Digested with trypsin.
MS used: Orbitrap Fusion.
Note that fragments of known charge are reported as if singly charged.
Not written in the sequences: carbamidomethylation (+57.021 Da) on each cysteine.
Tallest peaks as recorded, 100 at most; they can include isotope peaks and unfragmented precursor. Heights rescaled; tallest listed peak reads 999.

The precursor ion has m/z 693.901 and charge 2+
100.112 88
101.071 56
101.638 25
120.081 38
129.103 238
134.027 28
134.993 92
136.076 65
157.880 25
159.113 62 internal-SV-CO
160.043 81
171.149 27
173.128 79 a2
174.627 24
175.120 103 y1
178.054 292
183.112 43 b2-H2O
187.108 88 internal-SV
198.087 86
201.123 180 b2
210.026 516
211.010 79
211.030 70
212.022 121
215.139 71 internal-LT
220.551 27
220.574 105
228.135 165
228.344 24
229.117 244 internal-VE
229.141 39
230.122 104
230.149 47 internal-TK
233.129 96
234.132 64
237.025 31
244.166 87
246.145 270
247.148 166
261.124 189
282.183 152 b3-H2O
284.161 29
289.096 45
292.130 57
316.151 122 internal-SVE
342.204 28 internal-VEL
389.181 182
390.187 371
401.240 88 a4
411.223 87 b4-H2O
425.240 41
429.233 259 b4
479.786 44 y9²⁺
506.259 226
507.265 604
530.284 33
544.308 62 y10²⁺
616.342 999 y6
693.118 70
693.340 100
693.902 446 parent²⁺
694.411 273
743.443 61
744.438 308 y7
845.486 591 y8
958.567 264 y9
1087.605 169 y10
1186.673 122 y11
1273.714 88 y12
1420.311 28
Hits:
1. LSVELTKPTATAR | 99%
Elemental formula: C60H107N17O20 | Cleavages seen: 8 of 12 | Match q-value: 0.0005 | Neutral mass: 1385.787 Da | Residues the ladder does not order: P8-A12